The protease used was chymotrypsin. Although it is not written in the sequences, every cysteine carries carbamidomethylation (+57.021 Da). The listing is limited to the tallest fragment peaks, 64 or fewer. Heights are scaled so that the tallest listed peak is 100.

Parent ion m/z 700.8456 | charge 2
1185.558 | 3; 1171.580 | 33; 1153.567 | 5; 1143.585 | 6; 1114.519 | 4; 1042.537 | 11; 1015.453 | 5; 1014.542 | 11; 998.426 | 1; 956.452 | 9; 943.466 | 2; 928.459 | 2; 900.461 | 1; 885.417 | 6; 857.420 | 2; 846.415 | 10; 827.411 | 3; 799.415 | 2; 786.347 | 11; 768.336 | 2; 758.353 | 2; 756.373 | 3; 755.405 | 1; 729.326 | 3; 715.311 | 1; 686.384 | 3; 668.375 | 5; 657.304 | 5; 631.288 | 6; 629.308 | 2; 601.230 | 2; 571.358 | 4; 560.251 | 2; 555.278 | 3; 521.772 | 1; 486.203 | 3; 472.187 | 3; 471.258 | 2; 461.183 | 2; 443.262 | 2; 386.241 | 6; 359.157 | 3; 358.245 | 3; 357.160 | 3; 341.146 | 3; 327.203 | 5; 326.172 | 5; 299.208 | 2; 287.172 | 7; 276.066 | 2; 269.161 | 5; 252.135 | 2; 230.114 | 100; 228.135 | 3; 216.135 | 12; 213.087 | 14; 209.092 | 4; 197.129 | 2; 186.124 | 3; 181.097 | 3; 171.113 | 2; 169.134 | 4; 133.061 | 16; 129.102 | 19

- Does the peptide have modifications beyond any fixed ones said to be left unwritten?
  No reportable modification.

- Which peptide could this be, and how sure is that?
  SKAVGKDCPVEPN - very strong, 99%

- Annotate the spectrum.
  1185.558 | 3 [y(11)+]; 1171.580 | 33 [b(11)+]; 1153.567 | 5 [b(11)-H2O+]; 1143.585 | 6 [a(11)+]; 1114.519 | 4 [y(10)+]; 1042.537 | 11 [b(10)+]; 1015.453 | 5 [y(9)+]; 1014.542 | 11 [a(10)+]; 998.426 | 1 [y(9)-NH3+]; 956.452 | 9 [?]; 943.466 | 2 [b(9)+]; 928.459 | 2 [?]; 900.461 | 1 [?]; 885.417 | 6 [?]; 857.420 | 2 [?]; 846.415 | 10 [b(8)+]; 827.411 | 3 [?]; 799.415 | 2 [?]; 786.347 | 11 [?]; 768.336 | 2 [?]; 758.353 | 2 [?]; 756.373 | 3 [?]; 755.405 | 1 [?]; 729.326 | 3 [?]; 715.311 | 1 [y(6)+]; 686.384 | 3 [b(7)+]; 668.375 | 5 [b(7)-H2O+]; 657.304 | 5 [?]; 631.288 | 6 [?]; 629.308 | 2 [?]; 601.230 | 2 [?]; 571.358 | 4 [b(6)+]; 560.251 | 2 [?]; 555.278 | 3 [y(5)+]; 521.772 | 1 [b(10)++]; 486.203 | 3 [internal-CPVE]; 472.187 | 3 [internal-DCPV]; 471.258 | 2 [?]; 461.183 | 2 [internal-GKDC]; 443.262 | 2 [b(5)+]; 386.241 | 6 [b(4)+]; 359.157 | 3 [y(3)+]; 358.245 | 3 [a(4)+]; 357.160 | 3 [internal-CPV]; 341.146 | 3 [y(3)-H2O+]; 327.203 | 5 [?]; 326.172 | 5 [internal-PVE]; 299.208 | 2 [internal-KAV]; 287.172 | 7 [b(3)+]; 276.066 | 2 [internal-DC]; 269.161 | 5 [b(3)-H2O+]; 252.135 | 2 [?]; 230.114 | 100 [y(2)+]; 228.135 | 3 [internal-AVG]; 216.135 | 12 [b(2)+]; 213.087 | 14 [y(2)-NH3+]; 209.092 | 4 [?]; 197.129 | 2 [internal-PV]; 186.124 | 3 [internal-GK]; 181.097 | 3 [?]; 171.113 | 2 [internal-AV]; 169.134 | 4 [internal-PV-CO]; 133.061 | 16 [y(1)+]; 129.102 | 19 [?]

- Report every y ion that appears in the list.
  y1, y2, y3, y5, y6, y9, y10 and y11.

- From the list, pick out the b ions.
  b2, b3, b4, b5, b6, b7, b8, b9, b10 and b11.